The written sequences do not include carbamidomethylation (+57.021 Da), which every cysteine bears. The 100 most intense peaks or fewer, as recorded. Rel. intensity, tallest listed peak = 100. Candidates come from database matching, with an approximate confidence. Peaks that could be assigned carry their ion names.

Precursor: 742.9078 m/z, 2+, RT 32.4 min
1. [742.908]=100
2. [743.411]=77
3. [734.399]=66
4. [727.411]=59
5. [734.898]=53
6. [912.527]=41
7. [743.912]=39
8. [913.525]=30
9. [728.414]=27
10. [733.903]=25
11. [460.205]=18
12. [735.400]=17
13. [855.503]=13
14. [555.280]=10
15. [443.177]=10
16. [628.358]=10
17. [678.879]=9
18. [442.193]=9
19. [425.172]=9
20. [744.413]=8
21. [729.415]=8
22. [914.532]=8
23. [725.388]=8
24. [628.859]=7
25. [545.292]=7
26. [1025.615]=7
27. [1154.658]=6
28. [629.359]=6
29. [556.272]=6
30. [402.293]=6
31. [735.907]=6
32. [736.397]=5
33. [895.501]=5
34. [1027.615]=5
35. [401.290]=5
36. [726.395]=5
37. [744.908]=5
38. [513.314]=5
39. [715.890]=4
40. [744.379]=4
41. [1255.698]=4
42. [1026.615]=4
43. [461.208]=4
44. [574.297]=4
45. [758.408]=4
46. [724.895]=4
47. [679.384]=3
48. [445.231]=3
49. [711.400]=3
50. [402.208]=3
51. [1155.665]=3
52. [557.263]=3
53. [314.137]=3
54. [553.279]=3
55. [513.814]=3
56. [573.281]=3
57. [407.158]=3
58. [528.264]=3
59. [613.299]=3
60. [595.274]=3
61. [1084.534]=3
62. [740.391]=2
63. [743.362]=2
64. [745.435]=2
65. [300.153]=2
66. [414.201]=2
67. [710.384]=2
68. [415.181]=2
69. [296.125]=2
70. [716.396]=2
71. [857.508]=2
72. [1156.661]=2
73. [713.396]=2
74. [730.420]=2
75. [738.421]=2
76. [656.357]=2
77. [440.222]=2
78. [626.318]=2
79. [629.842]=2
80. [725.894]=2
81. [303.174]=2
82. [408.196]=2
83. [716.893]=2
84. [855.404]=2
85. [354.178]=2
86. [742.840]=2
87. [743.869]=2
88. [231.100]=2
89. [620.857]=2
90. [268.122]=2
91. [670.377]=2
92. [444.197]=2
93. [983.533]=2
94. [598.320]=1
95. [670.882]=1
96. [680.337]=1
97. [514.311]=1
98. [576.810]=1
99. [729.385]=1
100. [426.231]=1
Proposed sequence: not identified
Precursor neutral mass: 1483.801 Da

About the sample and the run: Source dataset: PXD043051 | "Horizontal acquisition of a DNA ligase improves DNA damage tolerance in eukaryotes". The sample derives from Adineta vaga. enzyme=trypsin. The mass spectrometer was timsTOF Pro.